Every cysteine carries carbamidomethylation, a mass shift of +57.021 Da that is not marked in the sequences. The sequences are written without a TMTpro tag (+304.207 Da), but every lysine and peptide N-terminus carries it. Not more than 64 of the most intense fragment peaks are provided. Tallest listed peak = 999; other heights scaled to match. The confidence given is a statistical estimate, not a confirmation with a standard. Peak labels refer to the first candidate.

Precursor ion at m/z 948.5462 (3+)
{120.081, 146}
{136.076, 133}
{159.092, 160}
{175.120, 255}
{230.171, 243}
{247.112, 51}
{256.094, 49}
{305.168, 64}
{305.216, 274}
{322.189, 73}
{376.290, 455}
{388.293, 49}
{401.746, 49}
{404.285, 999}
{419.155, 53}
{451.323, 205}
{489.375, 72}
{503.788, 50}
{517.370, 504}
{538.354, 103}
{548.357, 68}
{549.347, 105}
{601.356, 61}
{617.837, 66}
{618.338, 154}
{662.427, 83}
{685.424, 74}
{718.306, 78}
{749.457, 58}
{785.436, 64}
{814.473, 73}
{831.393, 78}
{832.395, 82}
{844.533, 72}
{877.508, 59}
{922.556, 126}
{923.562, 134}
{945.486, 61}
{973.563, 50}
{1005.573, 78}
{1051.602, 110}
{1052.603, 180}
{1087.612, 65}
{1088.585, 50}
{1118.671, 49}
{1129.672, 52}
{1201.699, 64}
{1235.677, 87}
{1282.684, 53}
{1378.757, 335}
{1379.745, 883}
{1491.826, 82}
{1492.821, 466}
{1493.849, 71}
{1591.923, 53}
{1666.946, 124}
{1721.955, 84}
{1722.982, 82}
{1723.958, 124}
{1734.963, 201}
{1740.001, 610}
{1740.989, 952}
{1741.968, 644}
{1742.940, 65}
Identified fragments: 451.323 (y(1) +K), 538.354 (y(2) +S), 685.424 (y(3) +F), 814.473 (y(4) +E), 549.347 (b(2) +LM), 662.427 (b(3) +I), 749.457 (b(4) +S), 877.508 (b(6) +AG), 1005.573 (b(7) +Q), 1118.671 (b(8) +L), 1201.699 (b(9)-H2O), 1742.940 (b(14)-H2O), 120.081 (imm(F)), 305.216 (cleaved tag)
Rank 1: LMISAGQLTLPMEAGLVEFSK, probability 0.90
Modified residues: only the fixed ones; Elemental formula: C116[13C]14H217N25[15N]4O36S2; Monoisotopic mass: 2842.5834 Da; Matched intensity: 13%; Backbone bonds with an ion: 10 of 20; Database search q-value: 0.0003; Protein: Lysophosphatidylcholine acyltransferase 2 (Lpcat2, Q8BYI6); Residues: 328-348; Organism: Mus musculus; Order not shown by the fragments: L1-M2, A5-G6, T9-V17

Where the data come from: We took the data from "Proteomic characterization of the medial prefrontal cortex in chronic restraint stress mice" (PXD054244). Material from Mus musculus was analysed. Sample details: material: medial prefrontal cortex. Digestion: trypsin. MS/MS acquired on Orbitrap Fusion Lumos.